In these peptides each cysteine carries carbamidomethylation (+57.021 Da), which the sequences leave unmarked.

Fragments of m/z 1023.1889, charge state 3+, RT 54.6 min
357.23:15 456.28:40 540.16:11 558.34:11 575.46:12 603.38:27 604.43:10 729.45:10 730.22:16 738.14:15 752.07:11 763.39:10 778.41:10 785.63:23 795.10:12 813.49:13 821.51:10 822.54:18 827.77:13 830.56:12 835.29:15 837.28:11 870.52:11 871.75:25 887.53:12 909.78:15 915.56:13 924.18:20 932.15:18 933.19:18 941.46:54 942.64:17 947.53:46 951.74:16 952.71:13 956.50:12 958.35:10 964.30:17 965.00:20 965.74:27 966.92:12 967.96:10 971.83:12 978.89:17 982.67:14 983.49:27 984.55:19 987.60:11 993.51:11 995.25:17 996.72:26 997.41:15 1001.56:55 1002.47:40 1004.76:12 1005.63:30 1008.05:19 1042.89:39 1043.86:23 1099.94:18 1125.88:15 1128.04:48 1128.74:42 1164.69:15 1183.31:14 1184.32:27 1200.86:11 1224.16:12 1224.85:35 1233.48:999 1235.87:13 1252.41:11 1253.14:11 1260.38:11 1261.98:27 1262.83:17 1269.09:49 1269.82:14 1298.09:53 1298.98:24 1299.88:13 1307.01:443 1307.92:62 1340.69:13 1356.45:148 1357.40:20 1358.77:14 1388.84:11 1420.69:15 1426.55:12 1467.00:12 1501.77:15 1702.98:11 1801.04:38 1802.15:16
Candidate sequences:
#1 DLQVFPIGLGTNAVGGHNLYPNLNEETGK | 0.98
PTMs: none | Chemical formula: C136H211N37O44 | Calculated mass: 3066.5411 Da | Matched intensity: 56% | From protein: Aldo-keto reductase IolS (iolS, P46336) | Location: 10-38 | Protein's organism: Bacillus subtilis | Observed mass: 3066.545 Da | Termini: one end was not made by the enzyme | Order taken from the database: D1-L2, P6-I7, G8-L9, G10-Y20, P21-K29
Matched peaks: 456.28 [b4]; 603.38 [b5]; 604.43 [b5 isotope]; 947.53 [y27+++]; 1001.56 [y9]; 1002.47 [y9 isotope]; 1005.63 [y19-H2O++]; 1042.89 [y20++]; 1128.04 [y22++]; 1233.48 [y24++]; 1307.01 [y25++]; 1356.45 [y26++]

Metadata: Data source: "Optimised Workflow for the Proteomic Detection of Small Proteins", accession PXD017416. This sample is of Bacillus subtilis subsp. subtilis str. 168 origin. Sample conditions: strain: 168 trp+; material: cells (intracellular proteins); extract: Lys-C digest; method: LTQ Orbitrap Elite, CID. The fragments were produced by CID. Fragment masses are of low resolution, good to about 0.5 m/z.